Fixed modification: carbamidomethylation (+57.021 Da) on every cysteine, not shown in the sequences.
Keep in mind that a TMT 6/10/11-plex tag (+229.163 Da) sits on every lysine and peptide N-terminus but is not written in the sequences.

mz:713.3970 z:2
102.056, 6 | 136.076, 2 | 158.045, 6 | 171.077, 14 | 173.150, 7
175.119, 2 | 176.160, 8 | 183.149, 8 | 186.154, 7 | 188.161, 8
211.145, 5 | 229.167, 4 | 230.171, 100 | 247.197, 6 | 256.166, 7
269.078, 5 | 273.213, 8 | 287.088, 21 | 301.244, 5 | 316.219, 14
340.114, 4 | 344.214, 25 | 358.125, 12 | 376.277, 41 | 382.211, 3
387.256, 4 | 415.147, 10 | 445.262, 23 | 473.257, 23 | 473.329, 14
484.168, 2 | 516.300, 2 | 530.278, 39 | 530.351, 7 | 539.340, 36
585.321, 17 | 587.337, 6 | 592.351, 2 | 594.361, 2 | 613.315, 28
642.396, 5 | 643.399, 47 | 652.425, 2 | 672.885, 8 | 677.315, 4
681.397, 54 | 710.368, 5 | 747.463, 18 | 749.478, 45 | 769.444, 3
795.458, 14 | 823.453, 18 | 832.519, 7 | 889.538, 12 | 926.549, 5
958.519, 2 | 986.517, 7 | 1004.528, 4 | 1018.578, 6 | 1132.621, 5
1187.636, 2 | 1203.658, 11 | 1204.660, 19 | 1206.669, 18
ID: NEGM[+15.9949]PIYK (prob. 0.99)
PTMs: oxidation on M4 | Molecular formula: C58[13C]8H106N12[15N]2O18S | Calculated monoisotopic mass: 1424.7739 Da | Precursor mass error: +3.9 ppm | Share of listed intensity explained: 58% | Bond coverage: 7 of 7 | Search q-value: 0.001 | Source protein: DnaJ homolog subfamily A member 4 (Dnaja4, Q9JMC3) | Position in protein: 306-313 | Measured neutral mass: 1424.779 Da | Stretches of unproven order: none
What each peak is: 102.056 [imm(E)] | 136.076 [imm(Y)] | 230.171 [tag ion] | 316.219 [a1] | 344.214 [b1] | 376.277 [y1] | 445.262 [a2] | 473.257 [b2] | 530.278 [b3] | 539.340 [y2] | 613.315 [b4-CH4SO] | 652.425 [y3] | 677.315 [b4] | 681.397 [precursor-CH4SO++] | 710.368 [b5-CH4SO] | 749.478 [y4] | 823.453 [b6-CH4SO] | 832.519 [y5-CH4SO] | 889.538 [y6-CH4SO] | 986.517 [b7-CH4SO] | 1018.578 [y7-CH4SO]

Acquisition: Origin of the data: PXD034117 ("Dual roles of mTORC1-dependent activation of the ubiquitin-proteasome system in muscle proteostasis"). The sample material stems from Mus musculus. Experimental condition: material: skeletal muscle. The sample was digested using trypsin. Acquisition instrument: Q Exactive HF.